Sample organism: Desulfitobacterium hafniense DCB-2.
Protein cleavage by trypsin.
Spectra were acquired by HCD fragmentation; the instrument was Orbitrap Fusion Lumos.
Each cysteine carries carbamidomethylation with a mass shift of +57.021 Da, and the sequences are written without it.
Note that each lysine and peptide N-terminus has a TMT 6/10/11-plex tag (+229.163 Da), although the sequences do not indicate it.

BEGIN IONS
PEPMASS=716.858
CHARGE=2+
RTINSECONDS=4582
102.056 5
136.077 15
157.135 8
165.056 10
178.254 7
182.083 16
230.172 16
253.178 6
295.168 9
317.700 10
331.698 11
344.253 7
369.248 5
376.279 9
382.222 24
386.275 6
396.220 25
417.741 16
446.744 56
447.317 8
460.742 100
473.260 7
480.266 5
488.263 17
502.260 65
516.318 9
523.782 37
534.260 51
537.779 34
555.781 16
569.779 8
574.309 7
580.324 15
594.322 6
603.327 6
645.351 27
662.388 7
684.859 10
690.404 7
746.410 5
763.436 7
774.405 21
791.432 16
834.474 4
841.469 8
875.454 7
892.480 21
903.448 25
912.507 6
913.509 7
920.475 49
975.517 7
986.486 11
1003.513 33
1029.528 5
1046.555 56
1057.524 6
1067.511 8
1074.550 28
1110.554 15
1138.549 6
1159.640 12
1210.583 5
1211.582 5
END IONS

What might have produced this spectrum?
RFEEEM[+15.9949]ALY (confidence 99%)

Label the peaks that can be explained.
ion	m/z
imm(E)	102.056
imm(Y)	136.077
y1+	182.083
tag ion	230.172
y2+	295.168
b1+	386.275
b4++	396.220
b5++	460.742
b2-NH3+	516.318
b6++	534.260
b7++	569.779
b3+	662.388
p-CH4SO++	684.859
a4+	763.436
b4-NH3+	774.405
b4+	791.432
a5+	892.480
b5-NH3+	903.448
b5+	920.475
b6-CH4SO+	1003.513
b6+	1067.511
b7-CH4SO+	1074.550
a7+	1110.554
b7+	1138.549